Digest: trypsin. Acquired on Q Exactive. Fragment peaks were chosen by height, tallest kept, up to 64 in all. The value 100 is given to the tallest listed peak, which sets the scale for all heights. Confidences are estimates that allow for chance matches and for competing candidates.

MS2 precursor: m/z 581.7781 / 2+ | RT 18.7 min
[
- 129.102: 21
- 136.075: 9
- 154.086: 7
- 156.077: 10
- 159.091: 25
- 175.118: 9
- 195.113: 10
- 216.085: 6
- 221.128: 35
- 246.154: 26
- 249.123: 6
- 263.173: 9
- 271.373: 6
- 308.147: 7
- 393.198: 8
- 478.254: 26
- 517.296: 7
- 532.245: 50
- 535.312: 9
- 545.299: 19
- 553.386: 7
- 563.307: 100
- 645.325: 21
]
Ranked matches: {"ETTWLGNDAR": "85%"}
Modified residues: none | Elemental formula: C49H75N15O18 | Theoretical neutral mass: 1161.5415 Da | Error: +0.2 ppm | Share of listed intensity explained: 30% | Bond coverage: 4 of 9 | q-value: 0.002 | Protein match: Catalase-peroxidase (katG, Q7Z7W6) | Protein positions: 191-200 | Observed mass: 1161.542 Da | Residues the ladder does not order: E1-W4, G6-D8
Annotated peaks:
175.118 → y1
246.154 → y2
532.245 → y5
645.325 → y6
159.091 → W immonium